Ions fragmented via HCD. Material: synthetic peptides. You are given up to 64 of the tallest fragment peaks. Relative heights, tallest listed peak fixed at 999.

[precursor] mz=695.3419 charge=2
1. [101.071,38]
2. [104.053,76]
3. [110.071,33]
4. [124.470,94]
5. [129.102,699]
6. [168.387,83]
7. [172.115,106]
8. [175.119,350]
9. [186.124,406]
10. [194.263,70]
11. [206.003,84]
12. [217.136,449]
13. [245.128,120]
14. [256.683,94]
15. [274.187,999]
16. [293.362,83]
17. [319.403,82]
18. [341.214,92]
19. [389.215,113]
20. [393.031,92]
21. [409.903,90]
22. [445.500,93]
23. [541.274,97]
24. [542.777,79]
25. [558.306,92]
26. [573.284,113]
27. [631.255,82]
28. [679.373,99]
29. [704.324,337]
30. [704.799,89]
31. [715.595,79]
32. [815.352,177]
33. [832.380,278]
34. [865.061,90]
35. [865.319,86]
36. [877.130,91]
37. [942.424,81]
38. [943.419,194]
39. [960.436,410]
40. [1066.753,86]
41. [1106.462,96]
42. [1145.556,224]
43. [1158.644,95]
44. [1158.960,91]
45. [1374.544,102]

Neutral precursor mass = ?
It comes to 1388.669 Da, via (m/z − 1.00728) × 2.

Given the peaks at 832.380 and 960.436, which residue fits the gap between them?
The residue matching the gap of 128.056 is glutamine (Q), residue mass 128.059.

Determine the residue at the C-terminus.
R, that is, arginine.

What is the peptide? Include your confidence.
MLGKQQGEEDVR
Match probability: 99%

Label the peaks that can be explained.
101.07 immonium Q, 104.05 immonium M, 175.12 y1, 186.12 internal-GK, 217.14 a2, 245.13 b2, 274.19 y2, 389.22 y3, 541.27 b5-17, 558.31 b5, 573.28 y10^2, 704.32 y6, 815.35 y7-17, 832.38 y7, 942.42 y8-18, 943.42 y8-17, 960.44 y8, 1145.56 y10

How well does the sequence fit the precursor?
Calc. m/z 695.3432, error -1.8 ppm.

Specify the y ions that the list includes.
y1, y2, y3, y6, y7, y8 and y10.

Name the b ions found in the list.
b2 and b5.